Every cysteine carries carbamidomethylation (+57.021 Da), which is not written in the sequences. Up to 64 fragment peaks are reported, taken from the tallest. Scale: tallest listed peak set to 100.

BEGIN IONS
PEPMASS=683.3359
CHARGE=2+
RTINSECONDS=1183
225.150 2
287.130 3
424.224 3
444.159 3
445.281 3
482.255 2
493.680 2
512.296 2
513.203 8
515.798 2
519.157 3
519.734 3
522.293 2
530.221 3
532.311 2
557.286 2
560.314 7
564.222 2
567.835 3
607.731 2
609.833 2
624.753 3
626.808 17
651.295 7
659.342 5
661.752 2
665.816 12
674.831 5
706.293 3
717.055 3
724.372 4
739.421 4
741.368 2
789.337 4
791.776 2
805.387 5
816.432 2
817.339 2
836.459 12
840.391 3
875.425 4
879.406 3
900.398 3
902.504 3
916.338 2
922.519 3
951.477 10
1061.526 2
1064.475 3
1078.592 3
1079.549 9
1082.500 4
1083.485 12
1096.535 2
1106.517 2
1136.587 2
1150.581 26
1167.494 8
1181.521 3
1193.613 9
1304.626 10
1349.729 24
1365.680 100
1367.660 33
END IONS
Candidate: SQAQDLYDGLQK 99%
Modified residues: none | Chemical formula: C58H92N16O22 | Calculated mass: 1364.6572 Da | Precursor mass error: +0.0 ppm | Intensity explained: 44% | Backbone bonds with an ion: 6 of 11 | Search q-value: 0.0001
Peak labels: b(3) (287.130) | y(4) (445.281) | b(5)-NH3 (513.203) | b(5) (530.221) | y(5) (560.314) | prec-NH3^2+ (674.831) | b(7)-NH3 (789.337) | y(7) (836.459) | y(8) (951.477) | y(9)-H2O (1061.526) | y(9) (1079.549) | y(10) (1150.581) | prec (1365.680)

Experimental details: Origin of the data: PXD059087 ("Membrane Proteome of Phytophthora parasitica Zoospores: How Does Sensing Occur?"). Organism: Phytophthora nicotianae. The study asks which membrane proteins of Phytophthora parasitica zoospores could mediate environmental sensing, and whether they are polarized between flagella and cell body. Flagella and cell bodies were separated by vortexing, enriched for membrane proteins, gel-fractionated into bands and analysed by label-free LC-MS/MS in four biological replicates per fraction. Conditions of this sample: material: zoospore flagella membrane fraction; time: zoospore stage; medium: V8 liquid medium, then 2% water agar for 7 days, zoospores released in water; extract: membrane-enriched (Mem-PER), SDS-PAGE gel band in-gel tryptic digest. Peptides were generated by digestion with trypsin. Instrument = timsTOF Pro.